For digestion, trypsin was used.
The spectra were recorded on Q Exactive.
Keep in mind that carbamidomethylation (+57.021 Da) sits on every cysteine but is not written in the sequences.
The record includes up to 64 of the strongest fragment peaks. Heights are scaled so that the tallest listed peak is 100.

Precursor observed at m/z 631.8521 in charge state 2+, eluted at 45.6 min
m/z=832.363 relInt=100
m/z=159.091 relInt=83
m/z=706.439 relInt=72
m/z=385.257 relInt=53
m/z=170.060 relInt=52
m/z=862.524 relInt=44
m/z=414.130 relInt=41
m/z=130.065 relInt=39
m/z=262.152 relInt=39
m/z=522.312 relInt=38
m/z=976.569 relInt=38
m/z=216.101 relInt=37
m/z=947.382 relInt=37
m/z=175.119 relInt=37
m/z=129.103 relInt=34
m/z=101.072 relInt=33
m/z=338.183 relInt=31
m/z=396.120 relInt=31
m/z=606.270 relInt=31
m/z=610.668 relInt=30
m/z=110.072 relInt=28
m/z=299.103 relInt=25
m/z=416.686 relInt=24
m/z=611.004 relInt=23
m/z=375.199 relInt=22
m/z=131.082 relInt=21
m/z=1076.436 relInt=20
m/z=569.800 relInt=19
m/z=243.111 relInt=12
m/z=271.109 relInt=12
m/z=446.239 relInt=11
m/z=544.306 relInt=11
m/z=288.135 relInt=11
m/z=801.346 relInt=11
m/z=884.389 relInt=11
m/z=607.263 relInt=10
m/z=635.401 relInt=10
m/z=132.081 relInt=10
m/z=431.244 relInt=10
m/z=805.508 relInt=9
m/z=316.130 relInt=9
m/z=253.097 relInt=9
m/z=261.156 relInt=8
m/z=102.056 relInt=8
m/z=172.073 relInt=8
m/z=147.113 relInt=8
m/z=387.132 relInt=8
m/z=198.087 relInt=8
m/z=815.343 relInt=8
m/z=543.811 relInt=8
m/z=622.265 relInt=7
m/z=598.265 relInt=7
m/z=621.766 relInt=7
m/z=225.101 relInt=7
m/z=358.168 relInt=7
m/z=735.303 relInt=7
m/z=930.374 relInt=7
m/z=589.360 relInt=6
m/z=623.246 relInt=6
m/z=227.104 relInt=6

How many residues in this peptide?
12 residues.

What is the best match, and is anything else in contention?
SAQNGVAIHPLR
Chance of being right: 99%
Other contenders: nothing close

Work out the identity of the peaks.
175.12 y1 +R, 385.26 y3 +PL, 522.31 y4 +H, 635.40 y5 +I, 706.44 y6 +A, 805.51 y7 +V, 862.52 y8 +G, 976.57 y9 +N, 544.31 y10-NH3++, 131.08 a2, 101.07 imm. Q, 110.07 imm. H

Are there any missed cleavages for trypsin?
No missed cleavages.

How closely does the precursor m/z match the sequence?
Taking 631.8518 as the calculated m/z, the error equals +0.4 ppm.

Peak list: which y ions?
y1, y3, y4, y5, y6, y7, y8 and y9.

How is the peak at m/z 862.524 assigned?
The identity of the m/z 862.524 peak is y8: the last 8 residues (GVAIHPLR), charge 1+.